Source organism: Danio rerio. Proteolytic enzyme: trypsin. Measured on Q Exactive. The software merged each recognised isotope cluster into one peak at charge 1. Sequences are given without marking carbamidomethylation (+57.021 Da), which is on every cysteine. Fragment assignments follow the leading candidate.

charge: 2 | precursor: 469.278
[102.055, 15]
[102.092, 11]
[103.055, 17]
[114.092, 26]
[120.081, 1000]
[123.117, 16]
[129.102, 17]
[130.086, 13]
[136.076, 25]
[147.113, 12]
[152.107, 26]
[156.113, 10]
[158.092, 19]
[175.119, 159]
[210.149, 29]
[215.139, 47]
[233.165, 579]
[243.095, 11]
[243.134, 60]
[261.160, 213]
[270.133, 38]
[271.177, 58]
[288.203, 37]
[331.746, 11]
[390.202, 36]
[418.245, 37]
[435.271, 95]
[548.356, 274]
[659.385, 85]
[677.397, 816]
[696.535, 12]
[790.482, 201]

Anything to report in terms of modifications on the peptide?
No, there is none to report.

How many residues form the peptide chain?
It contains 7 residues.

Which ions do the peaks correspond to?
imm(E) 102.06
imm(F) 120.08
y1-NH3 158.09
y1 175.12
int. LE-CO 215.14
a2 233.17
int. LE 243.13
b2 261.16
y2-NH3 271.18
y2 288.20
b3 390.20
y3-NH3 418.25
y3 435.27
y4 548.36
y5-H2O 659.39
y5 677.40
y6 790.48

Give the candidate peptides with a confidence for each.
FLELFLR
Match confidence: firm, 99%

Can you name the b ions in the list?
b2 and b3.

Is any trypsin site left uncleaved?
No missed sites.

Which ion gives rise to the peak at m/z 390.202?
m/z 390.202 is assigned as b3, that is, the first 3 residues (FLE), charge 1+.

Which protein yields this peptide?
Protein phosphatase 1E isoform X1 (ppm1e, A0AC58GK46), residues 14 to 20.